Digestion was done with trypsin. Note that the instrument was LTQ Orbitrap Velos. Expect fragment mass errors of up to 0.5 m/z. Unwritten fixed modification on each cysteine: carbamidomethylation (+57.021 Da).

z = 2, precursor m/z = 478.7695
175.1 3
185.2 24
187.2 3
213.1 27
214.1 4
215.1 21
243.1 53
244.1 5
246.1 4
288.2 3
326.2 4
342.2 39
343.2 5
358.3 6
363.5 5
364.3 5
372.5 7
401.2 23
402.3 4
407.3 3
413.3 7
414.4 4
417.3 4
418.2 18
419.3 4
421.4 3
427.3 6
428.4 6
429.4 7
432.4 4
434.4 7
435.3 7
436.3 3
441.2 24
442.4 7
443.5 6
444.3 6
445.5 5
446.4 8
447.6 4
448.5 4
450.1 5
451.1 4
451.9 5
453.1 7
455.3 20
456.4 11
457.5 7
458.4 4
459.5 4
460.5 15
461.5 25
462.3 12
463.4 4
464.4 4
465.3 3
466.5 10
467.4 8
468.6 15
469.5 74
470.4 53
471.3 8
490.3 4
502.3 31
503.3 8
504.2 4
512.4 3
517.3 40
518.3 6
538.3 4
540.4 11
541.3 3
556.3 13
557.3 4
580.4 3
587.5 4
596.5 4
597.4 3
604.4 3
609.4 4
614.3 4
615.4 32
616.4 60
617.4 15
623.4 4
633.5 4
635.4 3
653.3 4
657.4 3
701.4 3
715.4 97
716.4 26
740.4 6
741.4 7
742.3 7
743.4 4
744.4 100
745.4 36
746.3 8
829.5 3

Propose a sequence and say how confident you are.
VIEITPER
Est. probability: 99%

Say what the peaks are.
y1 175.1, a2 185.2, b2 213.1, b3 342.2, y3 401.2, y3 iso1 402.3, b4 455.3, parent-H2O²⁺ 469.5, y4 502.3, y4 iso1 503.3, b5-H2O 538.3, b5 556.3, b5 iso1 557.3, y5 615.4, b6-H2O 635.4, b6 653.3, y6 744.4, y6 iso1 745.4

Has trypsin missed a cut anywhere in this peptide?
None.

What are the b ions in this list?
b2, b3, b4, b5 and b6.

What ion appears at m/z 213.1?
The signal at m/z 213.1 corresponds to b2, namely the first 2 residues (VI), charge 1+.